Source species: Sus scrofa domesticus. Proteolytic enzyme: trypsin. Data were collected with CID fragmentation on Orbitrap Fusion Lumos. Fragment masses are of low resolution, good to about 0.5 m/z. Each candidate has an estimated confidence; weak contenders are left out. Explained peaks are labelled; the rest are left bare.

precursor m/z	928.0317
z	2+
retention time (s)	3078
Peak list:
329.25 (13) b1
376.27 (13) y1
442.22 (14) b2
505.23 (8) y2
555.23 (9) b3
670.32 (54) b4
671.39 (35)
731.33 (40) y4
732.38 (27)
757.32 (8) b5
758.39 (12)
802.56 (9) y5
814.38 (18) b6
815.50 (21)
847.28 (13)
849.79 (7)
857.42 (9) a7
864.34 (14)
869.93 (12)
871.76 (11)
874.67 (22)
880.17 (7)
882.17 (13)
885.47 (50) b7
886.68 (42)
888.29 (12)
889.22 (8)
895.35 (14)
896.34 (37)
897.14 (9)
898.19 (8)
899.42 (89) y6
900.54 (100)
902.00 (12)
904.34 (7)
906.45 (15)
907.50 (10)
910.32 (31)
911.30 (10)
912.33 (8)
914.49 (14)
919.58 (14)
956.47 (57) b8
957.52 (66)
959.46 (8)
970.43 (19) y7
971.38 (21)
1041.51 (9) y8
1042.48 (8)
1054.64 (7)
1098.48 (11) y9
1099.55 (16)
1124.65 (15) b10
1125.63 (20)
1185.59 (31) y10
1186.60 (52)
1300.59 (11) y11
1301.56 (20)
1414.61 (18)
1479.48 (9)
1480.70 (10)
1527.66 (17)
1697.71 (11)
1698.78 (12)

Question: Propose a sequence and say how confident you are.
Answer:
1) [TMT6plex]-VILDSGAAPAPEEK[TMT6plex] - confident, 99%

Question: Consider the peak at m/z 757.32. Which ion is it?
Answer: The identity of the m/z 757.32 peak is b5: the first 5 residues (VILDS), charge 1+.

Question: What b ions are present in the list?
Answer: b1, b2, b3, b4, b5, b6, b7, b8 and b10.

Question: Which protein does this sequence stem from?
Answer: Eukaryotic translation initiation factor 5B (EIF5B, A0A8D0LDB2), residues 292 to 305; number of other genes with the same peptide: 5.

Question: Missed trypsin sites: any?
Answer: The peptide contains none.